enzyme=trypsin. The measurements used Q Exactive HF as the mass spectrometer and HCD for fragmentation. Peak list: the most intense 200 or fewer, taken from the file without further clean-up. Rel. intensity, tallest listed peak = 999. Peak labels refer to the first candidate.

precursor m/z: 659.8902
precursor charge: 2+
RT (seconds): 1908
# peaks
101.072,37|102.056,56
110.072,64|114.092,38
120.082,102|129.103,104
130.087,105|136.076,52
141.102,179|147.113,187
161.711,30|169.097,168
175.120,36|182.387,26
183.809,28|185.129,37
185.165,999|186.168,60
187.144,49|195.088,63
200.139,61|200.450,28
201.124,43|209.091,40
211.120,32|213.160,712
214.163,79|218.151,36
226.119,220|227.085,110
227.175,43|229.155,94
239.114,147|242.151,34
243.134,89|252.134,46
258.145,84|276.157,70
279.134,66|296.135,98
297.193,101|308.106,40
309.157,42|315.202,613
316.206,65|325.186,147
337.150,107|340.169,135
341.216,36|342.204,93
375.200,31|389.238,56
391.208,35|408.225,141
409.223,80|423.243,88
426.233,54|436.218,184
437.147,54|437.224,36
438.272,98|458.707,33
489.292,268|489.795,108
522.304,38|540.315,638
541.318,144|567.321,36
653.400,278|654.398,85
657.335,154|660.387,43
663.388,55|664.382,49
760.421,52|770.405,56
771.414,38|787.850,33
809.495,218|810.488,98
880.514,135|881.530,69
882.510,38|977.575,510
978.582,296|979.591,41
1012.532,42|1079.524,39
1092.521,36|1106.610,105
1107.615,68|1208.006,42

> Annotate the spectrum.
147.11 y1 +K | 218.15 y2 +A | 315.20 y3 +P | 540.32 y5 +PQ | 653.40 y6 +L | 809.50 y8 +GV | 880.51 y9 +A | 977.58 y10 +P | 489.29 y10++ | 1106.61 y11 +E | 213.16 b2 +VI | 342.20 b3 +E | 567.32 b6 +PAG | 129.10 y1-H2O | 130.09 y1-NH3 | 200.14 y2-H2O | 201.12 y2-NH3 | 297.19 y3-H2O | 426.23 y4-NH3 | 185.17 a2 | 141.10 internal PA-CO | 169.10 internal PA | 226.12 internal PQ | 243.13 internal IE | 325.19 internal PAGV | 341.22 internal AGVL | 438.27 internal VLPQ | 101.07 imm(Q) | 102.06 imm(E) | 186.17 a2 iso1 | 214.16 b2 iso1 | 316.21 y3 iso1 | 489.80 y10++ iso1 | 541.32 y5 iso1 | 654.40 y6 iso1 | 978.58 y10 iso1 | 979.59 y10 iso2 | 1107.62 y11 iso1

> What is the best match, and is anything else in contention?
VIEPAGVLPQPAK
Estimated probability: 99%